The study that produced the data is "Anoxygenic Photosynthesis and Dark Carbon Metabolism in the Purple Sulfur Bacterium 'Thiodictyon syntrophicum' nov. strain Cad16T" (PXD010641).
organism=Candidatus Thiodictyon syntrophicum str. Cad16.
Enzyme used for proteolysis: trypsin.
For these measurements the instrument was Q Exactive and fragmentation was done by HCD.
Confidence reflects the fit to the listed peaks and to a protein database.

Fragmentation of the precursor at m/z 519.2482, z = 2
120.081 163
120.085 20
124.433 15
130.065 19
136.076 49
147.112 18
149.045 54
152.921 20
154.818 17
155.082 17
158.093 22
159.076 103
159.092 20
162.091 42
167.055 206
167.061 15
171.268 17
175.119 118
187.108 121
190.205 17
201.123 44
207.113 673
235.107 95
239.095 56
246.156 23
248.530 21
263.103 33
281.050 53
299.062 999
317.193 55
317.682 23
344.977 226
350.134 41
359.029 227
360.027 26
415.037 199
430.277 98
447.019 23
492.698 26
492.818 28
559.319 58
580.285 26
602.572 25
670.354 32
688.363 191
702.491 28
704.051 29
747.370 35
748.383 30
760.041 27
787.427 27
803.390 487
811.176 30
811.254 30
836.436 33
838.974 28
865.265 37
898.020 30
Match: SFDEEIAAR
Conf.: 0.99
Modified residues: none
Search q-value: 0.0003
From protein: Tubulin like (THSYN_14865, A0A2K8U959)
Protein positions: 647-655
Species: Candidatus Thiodictyon
Residues whose order the peaks leave open: S1-F2
What each peak is:
y1	175.119
y2	246.156
y3	317.193
y4	430.277
y5	559.319
y6	688.363
y7	803.390
b2	235.107
b3	350.134
y1-NH3	158.093
y6-H2O	670.354
a2	207.113
Imm-F	120.081